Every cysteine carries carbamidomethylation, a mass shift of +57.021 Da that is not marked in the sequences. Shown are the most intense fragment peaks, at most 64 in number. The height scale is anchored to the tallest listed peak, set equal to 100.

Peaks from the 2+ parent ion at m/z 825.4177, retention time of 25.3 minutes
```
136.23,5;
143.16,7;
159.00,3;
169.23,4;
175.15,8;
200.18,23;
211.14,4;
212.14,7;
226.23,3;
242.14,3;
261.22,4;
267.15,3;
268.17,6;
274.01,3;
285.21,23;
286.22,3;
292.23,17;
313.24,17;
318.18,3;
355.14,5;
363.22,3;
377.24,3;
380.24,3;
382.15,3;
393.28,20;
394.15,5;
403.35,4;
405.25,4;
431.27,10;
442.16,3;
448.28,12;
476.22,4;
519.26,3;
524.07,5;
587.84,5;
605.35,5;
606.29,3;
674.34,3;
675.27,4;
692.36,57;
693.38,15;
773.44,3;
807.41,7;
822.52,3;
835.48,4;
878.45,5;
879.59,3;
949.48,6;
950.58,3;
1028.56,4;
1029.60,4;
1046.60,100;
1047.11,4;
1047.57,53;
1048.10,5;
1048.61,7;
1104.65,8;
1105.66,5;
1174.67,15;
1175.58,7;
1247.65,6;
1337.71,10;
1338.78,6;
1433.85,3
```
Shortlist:
#1 AAGLYKPAADSPDFAR, probability 0.99
Chemical formula: C74H112N20O23; Mass error: -0.0 ppm; Explained intensity: 65%; Backbone bonds with an ion: 12 of 15; Protein match: Uncharacterized protein (CHLRE_12g494750v5, A8JDN4); Protein positions: 144-159; Organism: Chlamydomonas reinhardtii; Cleavage: one end was not made by the enzyme; Stretches of unproven order: P12-D13, F14-A15
Matched peaks:
* 175.15 = y1
* 393.28 = y3
* 605.35 = y5
* 692.36 = y6
* 807.41 = y7
* 878.45 = y8
* 949.48 = y9
* 1046.60 = y10
* 1174.67 = y11
* 587.84 = y11++
* 1337.71 = y12
* 143.16 = b2
* 200.18 = b3
* 313.24 = b4
* 476.22 = b5
* 674.34 = y6-H2O
* 675.27 = y6-NH3
* 1029.60 = y10-NH3
* 1433.85 = y13-NH3
* 285.21 = a4
* 448.28 = a5
* 136.23 = imm Y
* 394.15 = y3 M+1
* 606.29 = y5 M+1
* 693.38 = y6 M+1
* 879.59 = y8 M+1
* 950.58 = y9 M+1
* 1175.58 = y11 M+1
* 1338.78 = y12 M+1

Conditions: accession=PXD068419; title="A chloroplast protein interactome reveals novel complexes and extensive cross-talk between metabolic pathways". The origin of the sample is Chlamydomonas reinhardtii. Experimental condition: material: cells; genotype: expressing Venus-3xFLAG-tagged chloroplast protein; treatment: anti-FLAG affinity purification; medium: TP medium, air bubbling, 150 umol photons m-2 s-1 light; extract: FLAG pull-down eluate, in-gel tryptic digest. Protease: trypsin. Analysis was carried out on Orbitrap Fusion Lumos. Fragment tolerance: 0.5 m/z.